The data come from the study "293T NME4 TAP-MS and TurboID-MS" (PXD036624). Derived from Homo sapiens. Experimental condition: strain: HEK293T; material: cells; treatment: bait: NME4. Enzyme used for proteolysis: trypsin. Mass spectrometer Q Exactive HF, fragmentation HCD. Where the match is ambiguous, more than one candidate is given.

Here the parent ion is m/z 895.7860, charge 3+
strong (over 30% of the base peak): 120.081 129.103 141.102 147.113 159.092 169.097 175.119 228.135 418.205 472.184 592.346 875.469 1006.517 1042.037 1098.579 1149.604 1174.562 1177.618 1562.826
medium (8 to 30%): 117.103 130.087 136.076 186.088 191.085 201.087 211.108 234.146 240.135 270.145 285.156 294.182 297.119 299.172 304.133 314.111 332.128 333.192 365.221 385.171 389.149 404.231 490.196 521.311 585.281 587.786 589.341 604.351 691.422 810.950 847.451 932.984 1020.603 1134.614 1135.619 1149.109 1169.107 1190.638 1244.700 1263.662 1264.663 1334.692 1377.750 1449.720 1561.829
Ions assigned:
y1	175.12
y3	418.21
y10	1244.70
y13++	810.95
y14++	875.47
y15++	932.98
y16++	1006.52
y17++	1042.04
y18++	1098.58
y19++	1149.11
y20++	1177.62
b2	201.09
b3	332.13
b4	389.15
b5	490.20
y20-NH3++	1169.11
b5-H2O	472.18
a3	304.13
Imm-F	120.08
Imm-Y	136.08
y19++ isotope	1149.60
Candidate peptides: {"[Acetyl]-ASMGTLAFDEYGRPFLIIKDQDR": 0.99}
Modifications: acetylation on the N-terminus; Elemental formula: C120H185N31O37S; Theoretical neutral mass: 2684.3268 Da; Precursor error: +3.5 ppm; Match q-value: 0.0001; Protein match: T-complex protein 1 subunit epsilon (CCT5, P48643); Measured neutral mass: 2684.336 Da; Residues the ladder does not order: A1-S2, Y11-R13, P14-D20, Q21-D22
Further peaks fit a co-eluting peptide: VQGGALEDSQLVAGVAFK, charge 2, m/z 894.98; its peaks: y1 147.11, b2 228.14, b3 285.16, y2 294.18, y3 365.22, y5 521.31, y6 592.35, y11 1134.61, y12 1263.66, y16 1561.83